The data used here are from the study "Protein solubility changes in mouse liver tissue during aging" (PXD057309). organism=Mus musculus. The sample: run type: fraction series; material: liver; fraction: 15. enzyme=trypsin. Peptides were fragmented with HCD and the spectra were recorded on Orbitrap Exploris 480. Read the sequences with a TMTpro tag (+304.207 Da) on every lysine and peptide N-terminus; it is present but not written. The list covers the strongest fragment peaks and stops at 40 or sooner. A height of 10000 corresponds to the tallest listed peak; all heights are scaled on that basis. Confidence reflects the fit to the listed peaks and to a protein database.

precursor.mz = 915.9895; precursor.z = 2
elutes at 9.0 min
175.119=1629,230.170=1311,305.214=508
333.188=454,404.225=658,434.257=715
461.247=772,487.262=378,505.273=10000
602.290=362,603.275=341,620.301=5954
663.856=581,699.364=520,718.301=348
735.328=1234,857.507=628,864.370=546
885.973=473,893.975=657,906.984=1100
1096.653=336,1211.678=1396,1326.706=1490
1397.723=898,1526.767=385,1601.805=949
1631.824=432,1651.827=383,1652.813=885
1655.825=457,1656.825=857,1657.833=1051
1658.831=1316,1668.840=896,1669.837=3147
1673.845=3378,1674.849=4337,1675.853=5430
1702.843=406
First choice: ETKEDDTAGTR
Posterior probability: 99%
PTMs: only the fixed ones; Molecular formula: C63[13C]14H129N17[15N]4O29; Monoisotopic mass: 1829.9616 Da; Precursor error: +1.5 ppm; Explained intensity: 51%; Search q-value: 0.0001; Protein match: Dihydropyrimidinase (Dpys, Q9EQF5); Protein positions: 504-514; Protein's organism: Mus musculus
Labelled peaks:
| m/z | ion |
|---|---|
| 175.119 | y1 |
| 333.188 | y3 |
| 404.225 | y4 |
| 505.273 | y5 |
| 620.301 | y6 |
| 735.328 | y7 |
| 864.370 | y8 |
| 1397.723 | y10 |
| 699.364 | y10²⁺ |
| 434.257 | b1 |
| 1096.653 | b4 |
| 1211.678 | b5 |
| 1326.706 | b6 |
| 663.856 | b6²⁺ |
| 487.262 | y5-H2O |
| 602.290 | y6-H2O |
| 603.275 | y6-NH3 |
| 718.301 | y7-NH3 |
| 906.984 | precursor-H2O²⁺ |
| 305.214 | intact tag |